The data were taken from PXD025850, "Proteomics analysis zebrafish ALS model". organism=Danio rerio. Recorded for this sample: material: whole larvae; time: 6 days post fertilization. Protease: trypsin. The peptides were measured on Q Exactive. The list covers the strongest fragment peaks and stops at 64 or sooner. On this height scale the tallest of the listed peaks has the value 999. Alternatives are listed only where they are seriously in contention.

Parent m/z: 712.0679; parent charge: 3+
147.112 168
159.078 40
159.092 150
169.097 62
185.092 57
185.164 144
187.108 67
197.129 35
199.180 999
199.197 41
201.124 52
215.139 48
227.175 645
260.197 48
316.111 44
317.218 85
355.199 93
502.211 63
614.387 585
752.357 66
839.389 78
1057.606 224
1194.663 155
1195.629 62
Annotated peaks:
y1	147.112
y2	260.197
y3	317.218
y6	614.387
y10	1057.606
y11	1194.663
b2	227.175
a2	199.180
internal-SA	159.078
internal-VS-H2O	169.097
internal-PS	185.092
internal-VS	187.108
internal-VP	197.129
internal-SL	201.124
internal-AED	316.111
internal-AVPS	355.199
immonium W	159.092
Peptide: ILVSAEDVLHSWAVPSLGIK
Posterior probability: 90%
Mods: none
Theoretical neutral mass: 2133.1834 Da
Bond coverage: 7 of 19
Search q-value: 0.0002
From protein: Cytochrome c oxidase subunit 2 (mt-co2, Q9MIY7)
Residues: 152-171
Protein's organism: Danio rerio
Order taken from the database: V3-L9, S11-V14, P15-L17